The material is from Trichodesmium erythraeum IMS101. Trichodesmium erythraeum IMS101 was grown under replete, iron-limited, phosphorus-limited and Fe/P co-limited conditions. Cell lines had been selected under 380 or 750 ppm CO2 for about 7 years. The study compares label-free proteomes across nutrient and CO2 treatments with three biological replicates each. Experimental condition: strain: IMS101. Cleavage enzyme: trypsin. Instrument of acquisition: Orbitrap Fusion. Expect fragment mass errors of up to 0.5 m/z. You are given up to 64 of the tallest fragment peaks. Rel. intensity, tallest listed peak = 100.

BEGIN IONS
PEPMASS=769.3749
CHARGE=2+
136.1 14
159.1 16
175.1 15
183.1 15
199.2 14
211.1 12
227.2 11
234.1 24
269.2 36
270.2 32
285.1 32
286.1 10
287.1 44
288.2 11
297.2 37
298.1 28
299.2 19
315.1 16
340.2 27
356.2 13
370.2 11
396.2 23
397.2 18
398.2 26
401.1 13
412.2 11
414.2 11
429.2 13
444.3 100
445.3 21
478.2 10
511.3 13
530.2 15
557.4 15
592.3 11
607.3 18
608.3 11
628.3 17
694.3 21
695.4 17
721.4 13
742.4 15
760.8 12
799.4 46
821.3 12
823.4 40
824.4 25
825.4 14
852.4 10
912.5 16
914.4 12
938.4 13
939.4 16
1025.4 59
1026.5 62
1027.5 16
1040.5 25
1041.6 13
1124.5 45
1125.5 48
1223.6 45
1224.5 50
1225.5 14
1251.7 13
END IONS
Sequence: QWVVSDESWFVR, very strong
Calculated mass: 1536.7361 Da | Bonds covered: 8 of 11 | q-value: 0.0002 | Species: Trichodesmium erythraeum | Neutral mass: 1536.735 Da
Fragment matches: 159.1 [imm. W] | 175.1 [y1] | 287.1 [a2] | 297.2 [b2-H2O] | 315.1 [b2] | 396.2 [b3-H2O] | 412.2 [y6²⁺] | 414.2 [b3] | 607.3 [y4] | 694.3 [y5] | 823.4 [y6] | 824.4 [y6+i] | 914.4 [b8-NH3] | 938.4 [y7] | 1025.4 [y8] | 1124.5 [y9] | 1223.6 [y10]